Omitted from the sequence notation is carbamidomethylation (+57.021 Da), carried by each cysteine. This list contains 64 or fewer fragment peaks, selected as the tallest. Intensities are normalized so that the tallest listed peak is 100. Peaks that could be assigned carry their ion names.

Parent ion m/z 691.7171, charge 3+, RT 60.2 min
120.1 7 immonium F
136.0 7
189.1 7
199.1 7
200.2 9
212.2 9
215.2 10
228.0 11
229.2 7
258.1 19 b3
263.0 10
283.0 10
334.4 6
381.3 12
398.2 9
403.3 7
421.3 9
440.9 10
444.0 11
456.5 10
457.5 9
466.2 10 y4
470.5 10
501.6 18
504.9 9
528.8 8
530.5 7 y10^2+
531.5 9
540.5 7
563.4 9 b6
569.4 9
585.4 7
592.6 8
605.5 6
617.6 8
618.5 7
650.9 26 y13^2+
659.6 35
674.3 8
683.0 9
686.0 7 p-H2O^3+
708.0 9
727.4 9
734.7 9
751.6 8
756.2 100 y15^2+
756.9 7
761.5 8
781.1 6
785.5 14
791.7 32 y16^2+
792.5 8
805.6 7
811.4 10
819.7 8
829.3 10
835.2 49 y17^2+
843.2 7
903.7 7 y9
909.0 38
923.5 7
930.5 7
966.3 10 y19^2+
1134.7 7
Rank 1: AADFSAPIGALRPAGVIGHPR, 0.99
Mods: none | Elemental formula: C93H149N29O25 | Mass error: +0.7 ppm | Matched intensity: 36% | Backbone bonds with an ion: 9 of 20 | Observed mass: 2072.129 Da

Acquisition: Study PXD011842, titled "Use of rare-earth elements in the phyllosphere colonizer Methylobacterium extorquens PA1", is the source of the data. Sample organism: Methylorubrum extorquens PA1. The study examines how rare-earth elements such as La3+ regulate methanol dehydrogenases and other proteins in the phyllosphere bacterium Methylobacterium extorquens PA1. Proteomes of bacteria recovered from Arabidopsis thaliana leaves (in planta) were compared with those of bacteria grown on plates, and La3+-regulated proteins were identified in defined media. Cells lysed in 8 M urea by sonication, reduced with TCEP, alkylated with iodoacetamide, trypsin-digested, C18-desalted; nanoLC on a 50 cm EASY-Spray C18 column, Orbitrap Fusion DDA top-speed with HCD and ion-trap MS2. Sample details: strain: PA1; material: bacterial cells. Digestion: trypsin. Data were collected with HCD fragmentation on Orbitrap Fusion. Fragment m/z values are accurate only to about 0.5.